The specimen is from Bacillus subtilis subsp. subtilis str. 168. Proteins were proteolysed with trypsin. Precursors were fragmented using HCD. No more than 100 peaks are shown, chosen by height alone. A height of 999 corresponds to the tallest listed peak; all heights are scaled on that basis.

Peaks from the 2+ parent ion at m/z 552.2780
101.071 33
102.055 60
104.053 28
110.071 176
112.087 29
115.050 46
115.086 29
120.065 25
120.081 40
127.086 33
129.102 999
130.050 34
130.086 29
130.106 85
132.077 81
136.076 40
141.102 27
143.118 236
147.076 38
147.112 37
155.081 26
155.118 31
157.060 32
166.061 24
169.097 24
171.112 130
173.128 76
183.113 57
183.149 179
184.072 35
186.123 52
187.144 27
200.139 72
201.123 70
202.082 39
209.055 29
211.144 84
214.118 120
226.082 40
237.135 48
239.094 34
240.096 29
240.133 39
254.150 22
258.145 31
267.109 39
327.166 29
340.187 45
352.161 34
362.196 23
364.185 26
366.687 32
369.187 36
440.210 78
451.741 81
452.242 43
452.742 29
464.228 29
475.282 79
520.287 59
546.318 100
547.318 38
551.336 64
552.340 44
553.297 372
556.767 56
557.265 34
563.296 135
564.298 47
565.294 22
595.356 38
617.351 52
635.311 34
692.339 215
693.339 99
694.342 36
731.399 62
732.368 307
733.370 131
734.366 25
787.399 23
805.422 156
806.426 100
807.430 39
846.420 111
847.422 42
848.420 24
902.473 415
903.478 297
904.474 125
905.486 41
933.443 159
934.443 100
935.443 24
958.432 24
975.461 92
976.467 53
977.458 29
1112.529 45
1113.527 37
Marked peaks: 102.055: y1-H2O; 112.087: immonium R-NH3; 120.065: y1; 120.081: immonium F; 143.118: a2; 171.112: b2; 240.133: b3-H2O; 258.145: b3; 364.185: y3; 366.687: y6^2; 369.187: PDR internal; 520.287: y4; 635.311: y5; 732.368: y6; 733.370: y6 isotope; 933.443: y8; 934.443: y8 isotope; 935.443: y8 2nd isotope
Call: AVSNPDRPFT
Confidence: 99%
Mods: none
Monoisotopic mass: 1102.5407 Da
Precursor mass error: +0.7 ppm
Bond coverage: 7 of 9
Taxon: Bacillus subtilis